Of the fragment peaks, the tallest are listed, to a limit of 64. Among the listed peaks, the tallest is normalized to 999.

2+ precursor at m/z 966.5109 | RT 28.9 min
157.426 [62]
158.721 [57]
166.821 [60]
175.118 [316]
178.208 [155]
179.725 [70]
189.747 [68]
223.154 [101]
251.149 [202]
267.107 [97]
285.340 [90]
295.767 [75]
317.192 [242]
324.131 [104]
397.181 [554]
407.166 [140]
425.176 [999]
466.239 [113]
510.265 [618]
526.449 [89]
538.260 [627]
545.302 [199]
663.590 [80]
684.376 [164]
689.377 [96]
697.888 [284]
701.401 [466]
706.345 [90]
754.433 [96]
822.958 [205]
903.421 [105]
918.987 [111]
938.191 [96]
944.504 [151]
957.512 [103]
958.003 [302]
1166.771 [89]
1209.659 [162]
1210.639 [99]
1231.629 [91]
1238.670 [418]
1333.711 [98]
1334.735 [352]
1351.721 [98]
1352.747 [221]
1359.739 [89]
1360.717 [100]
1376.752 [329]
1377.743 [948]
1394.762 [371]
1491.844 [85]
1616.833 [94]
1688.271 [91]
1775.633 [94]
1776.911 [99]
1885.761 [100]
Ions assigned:
y1 +R 175.118
y3 +AA 317.192
y5 +VE 545.302
y6 +R 701.401
y13 1394.762
y13^2+ 697.888
y14^2+ +L 754.433
y15^2+ +H 822.958
b4 425.176
b5 +L 538.260
b7 +PA 706.345
b12 1231.629
y6-NH3 684.376
y11-NH3 1209.659
y13-H2O 1376.752
y13-NH3 1377.743
y13-NH3^2+ 689.377
b4-H2O 407.166
a4 397.181
a5 510.265
prec-H2O^2+ 957.512
prec-NH3^2+ 958.003
internal HL-CO 223.154
internal HL 251.149
internal EH 267.107
internal GEH 324.131
ID: TGEHLPAPTVIDRVEAAR (fairly confident)
PTMs: none
Formula: C83H138N26O27
Monoisotopic mass: 1931.0225 Da
Explained intensity: 69%
Bonds covered: 8 of 17
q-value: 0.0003
Precursor neutral mass: 1931.007 Da

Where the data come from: The biological material was derived from Flavobacterium johnsoniae UW101. Cells fractionated into membrane, soluble and culture fluid; SDS-PAGE, 12 gel bands excised, in-gel trypsin digestion; label-free LC-MS/MS on Orbitrap Fusion Lumos. The proteins underwent trypsin digestion. Analysis was carried out on Orbitrap Fusion Lumos.